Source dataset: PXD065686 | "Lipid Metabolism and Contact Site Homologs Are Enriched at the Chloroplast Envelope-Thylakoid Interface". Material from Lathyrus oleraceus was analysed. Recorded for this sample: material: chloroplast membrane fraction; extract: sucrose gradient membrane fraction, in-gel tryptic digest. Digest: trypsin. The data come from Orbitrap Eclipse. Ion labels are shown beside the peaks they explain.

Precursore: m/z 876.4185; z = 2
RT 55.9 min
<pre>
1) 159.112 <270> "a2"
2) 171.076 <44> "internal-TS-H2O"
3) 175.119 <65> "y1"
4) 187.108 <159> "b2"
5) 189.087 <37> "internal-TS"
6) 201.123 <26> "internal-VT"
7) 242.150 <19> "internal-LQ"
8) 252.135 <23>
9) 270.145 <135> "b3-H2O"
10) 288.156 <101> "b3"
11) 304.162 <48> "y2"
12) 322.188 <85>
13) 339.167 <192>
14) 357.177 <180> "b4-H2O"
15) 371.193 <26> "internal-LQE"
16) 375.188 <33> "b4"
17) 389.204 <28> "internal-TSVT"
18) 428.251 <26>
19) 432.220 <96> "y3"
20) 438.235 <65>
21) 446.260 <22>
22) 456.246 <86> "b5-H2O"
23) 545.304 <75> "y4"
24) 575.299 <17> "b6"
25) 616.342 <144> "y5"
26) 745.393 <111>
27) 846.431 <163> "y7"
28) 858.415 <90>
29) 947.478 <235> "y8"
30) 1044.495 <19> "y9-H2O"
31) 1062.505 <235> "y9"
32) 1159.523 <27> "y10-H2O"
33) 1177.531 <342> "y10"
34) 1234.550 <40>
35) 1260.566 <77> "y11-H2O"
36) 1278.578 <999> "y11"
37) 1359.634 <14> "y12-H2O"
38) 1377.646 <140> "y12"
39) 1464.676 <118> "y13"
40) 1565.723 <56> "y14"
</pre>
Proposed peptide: SVTSVTDDTTEALQER [99%]
PTMs: none | Chemical formula: C70H118N20O32 | Calculated mass: 1750.8221 Da | Precursor error: +0.2 ppm | Backbone bonds with an ion: 13 of 15 | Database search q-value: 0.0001 | Precursor neutral mass: 1750.822 Da | Order not shown by the fragments: S1-V2, T10-E11